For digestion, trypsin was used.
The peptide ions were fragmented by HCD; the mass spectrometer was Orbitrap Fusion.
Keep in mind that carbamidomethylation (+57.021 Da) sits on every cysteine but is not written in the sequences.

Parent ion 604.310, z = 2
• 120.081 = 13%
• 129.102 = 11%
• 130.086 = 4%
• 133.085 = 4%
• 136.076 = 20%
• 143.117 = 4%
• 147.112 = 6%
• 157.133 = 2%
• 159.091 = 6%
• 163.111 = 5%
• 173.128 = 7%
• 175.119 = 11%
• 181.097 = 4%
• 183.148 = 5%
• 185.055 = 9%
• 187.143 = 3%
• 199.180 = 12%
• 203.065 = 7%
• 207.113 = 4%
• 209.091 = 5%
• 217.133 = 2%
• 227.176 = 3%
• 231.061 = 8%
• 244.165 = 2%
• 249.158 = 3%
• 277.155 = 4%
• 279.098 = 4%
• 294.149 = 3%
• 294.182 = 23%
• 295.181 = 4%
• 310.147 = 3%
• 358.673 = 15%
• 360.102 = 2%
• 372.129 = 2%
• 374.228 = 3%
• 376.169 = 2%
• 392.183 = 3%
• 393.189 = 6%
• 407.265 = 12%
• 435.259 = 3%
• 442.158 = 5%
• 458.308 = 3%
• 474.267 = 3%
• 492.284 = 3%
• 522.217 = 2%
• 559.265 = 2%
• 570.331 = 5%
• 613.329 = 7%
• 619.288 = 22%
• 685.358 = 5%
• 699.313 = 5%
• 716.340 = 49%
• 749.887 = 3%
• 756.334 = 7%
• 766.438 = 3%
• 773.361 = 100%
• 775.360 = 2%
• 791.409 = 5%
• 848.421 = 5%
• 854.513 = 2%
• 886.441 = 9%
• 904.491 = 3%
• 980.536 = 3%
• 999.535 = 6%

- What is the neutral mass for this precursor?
  1206.605 Da; that is (m/z − 1.00728) times 2.

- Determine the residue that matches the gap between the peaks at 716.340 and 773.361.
  Here the gap is 57.021, a match for glycine (G) with its residue mass of 57.021.

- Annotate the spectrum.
  y1 = 175.119, y3 = 393.189, y5 = 619.288, y5 2+ = 310.147, y6 = 716.340, y6 2+ = 358.673, y7 = 773.361, y8 = 886.441, y9 = 999.535, b2 = 209.091, b4 = 435.259, b5 = 492.284, y3-NH3 = 376.169, y6-NH3 = 699.313, y7-NH3 = 756.334, b5-H2O = 474.267, a2 = 181.097, a3 = 294.182, internal LL-CO = 199.180, internal LL = 227.176

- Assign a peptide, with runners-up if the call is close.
  [-17.0265]-QPLLGPPESMR, almost certain, 99%
Another precursor seems to contribute: DDEYDYLFK, charge 2, m/z 604.26; its peaks: y1 = 147.112, b2 = 231.061, b3 = 360.102, y3 = 407.265, y4 = 570.331, y5 = 685.358, y6 = 848.421